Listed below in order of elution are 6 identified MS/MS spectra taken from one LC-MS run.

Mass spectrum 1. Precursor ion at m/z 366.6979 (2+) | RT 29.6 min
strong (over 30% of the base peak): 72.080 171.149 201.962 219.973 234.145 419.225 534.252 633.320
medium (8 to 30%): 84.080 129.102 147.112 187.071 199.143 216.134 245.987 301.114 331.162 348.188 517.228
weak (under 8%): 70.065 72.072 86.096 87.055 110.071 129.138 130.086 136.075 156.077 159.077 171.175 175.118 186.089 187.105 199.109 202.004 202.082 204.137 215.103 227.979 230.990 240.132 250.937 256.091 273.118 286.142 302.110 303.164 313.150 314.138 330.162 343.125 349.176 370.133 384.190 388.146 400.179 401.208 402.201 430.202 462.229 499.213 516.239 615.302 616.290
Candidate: VVDANSK (99%)
Monoisotopic mass: 731.3814 Da | Cleavages seen: 6 of 6
Assigned peaks: 72.080 Imm-V | 84.080 Imm-K-NH3 | 87.055 Imm-N | 129.102 y1-H2O | 130.086 y1-NH3 | 147.112 y1 | 159.077 int(DA-CO) | 171.149 a2 | 186.089 int(AN) | 187.071 int(DA) | 199.143 b2 | 202.082 int(NS) | 215.103 int(VD) | 216.134 y2-H2O | 234.145 y2 | 273.118 int(ANS) | 286.142 int(VDA) | 301.114 int(DAN) | 331.162 y3-NH3 | 348.188 y3 | 388.146 int(DANS) | 400.179 int(VDAN) | 402.201 y4-NH3 | 419.225 y4 | 516.239 y5-H2O | 517.228 y5-NH3 | 534.252 y5 | 616.290 y6-NH3 | 633.320 y6

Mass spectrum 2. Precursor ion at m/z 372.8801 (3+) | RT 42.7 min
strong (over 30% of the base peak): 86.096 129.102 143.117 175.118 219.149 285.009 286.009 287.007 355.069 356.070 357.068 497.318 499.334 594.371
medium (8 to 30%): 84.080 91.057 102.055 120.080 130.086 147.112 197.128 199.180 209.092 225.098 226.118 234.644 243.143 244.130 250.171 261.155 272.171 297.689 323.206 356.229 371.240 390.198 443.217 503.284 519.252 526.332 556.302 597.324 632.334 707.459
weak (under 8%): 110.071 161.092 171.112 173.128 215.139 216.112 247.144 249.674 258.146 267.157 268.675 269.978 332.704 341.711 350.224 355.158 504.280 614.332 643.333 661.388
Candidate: KKLDELENK (99%)
Monoisotopic mass: 1115.6186 Da | Cleavages seen: 6 of 8
Assigned peaks: 84.080 Imm-K-NH3 | 86.096 Imm-L/I | 102.055 Imm-E | 129.102 b2 2+ | 130.086 y1-NH3 | 147.112 y1 | 234.644 b4-NH3 2+ | 243.143 y4-H2O 2+ | 244.130 y2-NH3 | 261.155 y2 | 390.198 y3 | 503.284 y4 | 597.324 b5-NH3 | 632.334 y5

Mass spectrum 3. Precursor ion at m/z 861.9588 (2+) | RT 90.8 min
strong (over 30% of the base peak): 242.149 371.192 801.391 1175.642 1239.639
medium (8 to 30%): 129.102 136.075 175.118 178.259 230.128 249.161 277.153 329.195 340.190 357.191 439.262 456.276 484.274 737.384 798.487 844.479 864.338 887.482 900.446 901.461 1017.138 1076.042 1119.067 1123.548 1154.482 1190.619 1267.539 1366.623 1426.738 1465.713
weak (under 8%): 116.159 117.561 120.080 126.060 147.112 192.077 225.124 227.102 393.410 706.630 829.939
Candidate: LQEIPELVPVGEM(ox)PR (90%)
Monoisotopic mass: 1721.9022 Da | Cleavages seen: 5 of 14
Assigned peaks: 175.118 y1 | 225.124 b2-NH3 | 242.149 b2 | 371.192 b3 | 484.274 b4 | 801.391 y7 | 1175.642 y11-CH4SO | 1239.639 y11

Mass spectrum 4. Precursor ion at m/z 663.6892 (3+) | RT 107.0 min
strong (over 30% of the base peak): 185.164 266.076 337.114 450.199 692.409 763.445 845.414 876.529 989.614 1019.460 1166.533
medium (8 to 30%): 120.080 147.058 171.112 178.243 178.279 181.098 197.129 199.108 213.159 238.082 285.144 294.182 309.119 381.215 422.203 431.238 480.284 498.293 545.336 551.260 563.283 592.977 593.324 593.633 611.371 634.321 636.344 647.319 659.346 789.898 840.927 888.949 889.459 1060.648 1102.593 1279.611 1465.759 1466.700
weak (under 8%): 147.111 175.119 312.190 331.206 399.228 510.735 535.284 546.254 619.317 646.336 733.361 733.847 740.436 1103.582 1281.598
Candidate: VLPTLSVLFC[+71.0371]GEIDHFK (90%)
Assigned peaks: 120.080 Imm-F | 147.111 y1 | 185.164 a2 | 213.159 b2 | 294.182 y2 | 312.190 int(LPT) | 431.238 y3 | 498.293 int(PTLSV) | 611.371 b6 | 659.346 y5 | 733.361 y12 2+ | 789.898 y13 2+ | 845.414 y7 | 888.949 y15 2+ | 1019.460 y8 | 1166.533 y9 | 1279.611 y10

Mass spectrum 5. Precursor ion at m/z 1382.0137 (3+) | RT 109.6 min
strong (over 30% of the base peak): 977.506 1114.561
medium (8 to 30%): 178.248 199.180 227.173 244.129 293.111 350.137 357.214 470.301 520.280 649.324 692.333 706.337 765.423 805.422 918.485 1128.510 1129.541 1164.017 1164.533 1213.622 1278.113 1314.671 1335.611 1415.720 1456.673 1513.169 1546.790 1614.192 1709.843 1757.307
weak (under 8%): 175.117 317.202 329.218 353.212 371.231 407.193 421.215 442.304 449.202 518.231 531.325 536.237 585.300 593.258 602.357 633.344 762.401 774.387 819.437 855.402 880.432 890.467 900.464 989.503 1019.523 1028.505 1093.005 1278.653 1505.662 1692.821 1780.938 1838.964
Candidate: IISGVYEGVTTIELDNLAAETC[+71.0371]AYMTTVHPDYATLAAR (90%)
Assigned peaks: 175.117 y1 | 199.180 a2 | 227.173 b2 | 244.129 int(SGV) | 293.111 int(YE) | 350.137 int(YEG) | 353.212 b4-H2O | 357.214 int(ISGV) | 371.231 b4 | 407.193 int(SGVY) | 442.304 a5 | 449.202 int(GVYE) | 470.301 b5 | 531.325 y5 | 602.357 y6 | 649.324 y12-NH3 2+ | 762.401 b7 | 765.423 y7 | 819.437 b8 | 918.485 b9 | 977.506 y9 | 1019.523 b10 | 1028.505 y18 2+ | 1093.005 y19 2+ | 1114.561 y10 | 1128.510 y20 2+ | 1213.622 y11 | 1314.671 y12 | 1415.720 y13 | 1546.790 y14 | 1692.821 y15-NH3 | 1709.843 y15

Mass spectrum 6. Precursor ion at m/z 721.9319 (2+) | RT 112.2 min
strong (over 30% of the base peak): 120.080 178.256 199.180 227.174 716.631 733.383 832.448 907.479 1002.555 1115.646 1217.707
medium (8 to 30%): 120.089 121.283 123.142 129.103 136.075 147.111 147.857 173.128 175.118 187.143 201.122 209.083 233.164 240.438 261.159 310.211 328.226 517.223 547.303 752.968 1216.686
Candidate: LLTLGLVWQLMR (99%)
Monoisotopic mass: 1441.8479 Da | Cleavages seen: 7 of 11
Assigned peaks: 175.118 y1 | 199.180 a2 | 227.174 b2 | 310.211 b3-H2O | 328.226 b3 | 547.303 y4 | 733.383 y5 | 832.448 y6 | 1002.555 y8 | 1115.646 y9 | 1216.686 y10

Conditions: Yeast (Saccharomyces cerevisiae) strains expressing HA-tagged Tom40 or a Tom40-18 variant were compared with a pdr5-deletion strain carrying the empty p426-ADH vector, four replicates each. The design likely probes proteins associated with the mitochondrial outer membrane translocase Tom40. Experimental condition: organism: Saccharomyces cerevisiae. The proteins were cleaved with trypsin. Ions fragmented via HCD.